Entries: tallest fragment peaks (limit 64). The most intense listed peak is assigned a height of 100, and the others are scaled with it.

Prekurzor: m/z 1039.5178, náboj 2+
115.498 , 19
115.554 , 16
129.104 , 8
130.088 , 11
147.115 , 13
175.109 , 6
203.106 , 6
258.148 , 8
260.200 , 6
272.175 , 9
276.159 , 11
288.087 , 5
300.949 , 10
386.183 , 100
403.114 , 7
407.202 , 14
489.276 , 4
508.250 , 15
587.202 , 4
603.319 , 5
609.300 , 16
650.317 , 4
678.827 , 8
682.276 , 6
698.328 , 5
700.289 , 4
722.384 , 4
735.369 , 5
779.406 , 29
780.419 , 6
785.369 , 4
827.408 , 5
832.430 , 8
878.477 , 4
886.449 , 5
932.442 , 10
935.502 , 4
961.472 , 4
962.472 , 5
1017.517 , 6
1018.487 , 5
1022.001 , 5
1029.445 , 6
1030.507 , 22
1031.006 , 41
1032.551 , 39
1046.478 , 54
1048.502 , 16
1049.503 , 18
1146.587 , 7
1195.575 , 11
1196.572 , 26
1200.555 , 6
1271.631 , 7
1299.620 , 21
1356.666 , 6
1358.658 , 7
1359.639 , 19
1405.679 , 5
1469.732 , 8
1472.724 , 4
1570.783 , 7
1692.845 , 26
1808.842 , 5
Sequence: RNDPTNSFNPGVGLTTMEK - confident
Monoisotopic mass: 2076.9899 Da
Backbone bonds with an ion: 15 of 18
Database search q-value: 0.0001
Residues the ladder does not order: N2-D3, P4-N6
Labelled peaks: {"386.183": "b3", "1046.478": "b9", "1031.006": "prec-NH3 2+", "1032.551": "y10", "779.406": "y7", "1692.845": "y16", "1030.507": "prec-H2O 2+", "1299.620": "b12", "609.300": "y5", "508.250": "y4", "407.202": "y3", "147.115": "y1", "130.088": "y1-NH3", "276.159": "y2", "932.442": "b8", "129.104": "y1-H2O", "678.827": "b13 2+", "1469.732": "b14", "258.148": "y2-H2O", "1570.783": "b15", "1146.587": "y11", "1271.631": "a12", "175.109": "int. TT-CO", "1029.445": "b9-NH3", "1200.555": "b11", "203.106": "int. TT", "698.328": "b6", "827.408": "b16-H2O 2+", "1018.487": "a9", "735.369": "b14 2+", "722.384": "y6", "878.477": "y8", "650.317": "b12 2+", "935.502": "y9", "785.369": "b7", "961.472": "y18 2+"}

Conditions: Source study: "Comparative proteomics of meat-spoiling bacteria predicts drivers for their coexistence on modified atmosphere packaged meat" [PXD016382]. Experimental condition: material: bacterial cells; medium: meat simulation medium; time: exponential growth phase. The digesting enzyme was trypsin. The spectra come from Q Exactive HF-X, and fragmentation was by HCD.